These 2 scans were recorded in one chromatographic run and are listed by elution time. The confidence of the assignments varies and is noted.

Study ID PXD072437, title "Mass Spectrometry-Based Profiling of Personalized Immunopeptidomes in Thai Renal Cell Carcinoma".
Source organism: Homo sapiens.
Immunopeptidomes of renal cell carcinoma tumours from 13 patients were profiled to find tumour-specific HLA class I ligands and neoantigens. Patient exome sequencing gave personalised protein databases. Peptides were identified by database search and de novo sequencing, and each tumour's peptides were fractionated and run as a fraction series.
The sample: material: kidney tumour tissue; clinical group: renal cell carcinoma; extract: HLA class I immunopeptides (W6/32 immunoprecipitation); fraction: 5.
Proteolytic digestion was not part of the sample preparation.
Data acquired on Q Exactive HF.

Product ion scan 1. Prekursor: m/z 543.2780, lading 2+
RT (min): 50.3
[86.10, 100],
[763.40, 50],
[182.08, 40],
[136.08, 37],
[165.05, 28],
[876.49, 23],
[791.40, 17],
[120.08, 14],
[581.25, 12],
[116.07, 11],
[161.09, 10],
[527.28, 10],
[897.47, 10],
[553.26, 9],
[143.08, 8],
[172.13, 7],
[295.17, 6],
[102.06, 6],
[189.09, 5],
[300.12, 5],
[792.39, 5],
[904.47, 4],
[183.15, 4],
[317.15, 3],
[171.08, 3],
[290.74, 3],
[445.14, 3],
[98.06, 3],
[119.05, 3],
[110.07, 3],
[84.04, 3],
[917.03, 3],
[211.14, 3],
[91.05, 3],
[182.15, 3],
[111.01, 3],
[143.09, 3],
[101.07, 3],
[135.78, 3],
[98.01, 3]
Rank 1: TSDPYVKIY
Estimated confidence: 50%
Alternative assignments: n/a
Fragment annotation: y1 (182.08), y2 (295.17), y7 (897.47), b2 (189.09), b7 (791.40), b8 (904.47), b2-H2O (171.08), a2 (161.09), a7 (763.40), int. SDP (300.12), imm L/I (86.10), imm Y (136.08)

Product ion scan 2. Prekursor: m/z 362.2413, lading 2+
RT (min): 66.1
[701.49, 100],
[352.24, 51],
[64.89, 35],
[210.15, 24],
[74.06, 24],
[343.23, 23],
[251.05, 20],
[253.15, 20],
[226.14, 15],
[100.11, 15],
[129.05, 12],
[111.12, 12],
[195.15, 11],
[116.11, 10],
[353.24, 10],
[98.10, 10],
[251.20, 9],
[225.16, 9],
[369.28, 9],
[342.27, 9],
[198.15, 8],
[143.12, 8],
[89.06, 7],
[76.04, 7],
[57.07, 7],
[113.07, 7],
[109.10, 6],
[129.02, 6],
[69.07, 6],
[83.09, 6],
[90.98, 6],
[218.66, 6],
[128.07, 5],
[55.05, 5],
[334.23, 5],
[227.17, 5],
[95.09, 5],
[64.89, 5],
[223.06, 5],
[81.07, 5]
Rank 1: unidentified